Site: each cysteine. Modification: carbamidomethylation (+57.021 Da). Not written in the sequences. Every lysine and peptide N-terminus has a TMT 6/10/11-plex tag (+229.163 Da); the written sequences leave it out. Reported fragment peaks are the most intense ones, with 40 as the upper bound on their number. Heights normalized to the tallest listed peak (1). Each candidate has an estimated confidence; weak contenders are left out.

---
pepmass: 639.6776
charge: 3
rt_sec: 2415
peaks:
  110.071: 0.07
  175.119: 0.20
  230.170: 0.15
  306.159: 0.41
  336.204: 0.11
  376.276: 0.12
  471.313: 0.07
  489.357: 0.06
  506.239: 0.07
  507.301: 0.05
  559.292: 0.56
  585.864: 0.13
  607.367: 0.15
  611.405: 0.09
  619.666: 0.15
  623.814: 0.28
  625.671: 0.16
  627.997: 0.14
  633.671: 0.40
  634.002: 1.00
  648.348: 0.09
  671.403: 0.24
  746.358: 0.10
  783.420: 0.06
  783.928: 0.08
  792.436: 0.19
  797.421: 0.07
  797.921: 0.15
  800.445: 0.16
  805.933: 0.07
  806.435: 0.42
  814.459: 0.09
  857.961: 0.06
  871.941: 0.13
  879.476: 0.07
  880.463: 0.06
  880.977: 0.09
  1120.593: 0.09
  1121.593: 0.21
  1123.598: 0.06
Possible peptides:
- GRLDEVREQVAEMR (0.90)
PTMs: only the fixed ones
Molecular formula: C76[13C]4H138N25[15N]O26S
Calculated monoisotopic mass: 1916.0101 Da
Precursor error: +0.5 ppm
Matched intensity: 63%
Bonds covered: 5 of 13
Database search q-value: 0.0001
Protein match: Apolipoprotein E (NOP53, A0ABI7Y5R7)
Location: 447-460
Organism: Felis catus
Precursor neutral mass: 1916.011 Da
Order not fixed by the main ion series: G1-D4, V6-V10, A11-E12
Annotation:
y1 175.119
y2 306.159
y4 506.239
y9++ 559.292
y10++ 623.814
b4 671.403
b4++ 336.204
b5 800.445
b12++ 806.435
b5-NH3 783.420
b9-NH3++ 648.348
b12-NH3++ 797.921
precursor-H2O+++ 633.671
precursor-NH3+++ 634.002
whole tag 230.170

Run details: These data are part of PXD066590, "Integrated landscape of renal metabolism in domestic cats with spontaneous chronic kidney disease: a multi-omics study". Material from Felis catus was analysed. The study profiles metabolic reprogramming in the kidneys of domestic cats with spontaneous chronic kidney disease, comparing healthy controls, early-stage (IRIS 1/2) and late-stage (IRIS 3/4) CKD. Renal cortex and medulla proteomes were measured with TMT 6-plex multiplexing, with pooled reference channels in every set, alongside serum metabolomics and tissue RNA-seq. The sample: material: kidney medulla. Digestion enzyme: trypsin. These spectra were measured on Orbitrap Fusion Lumos.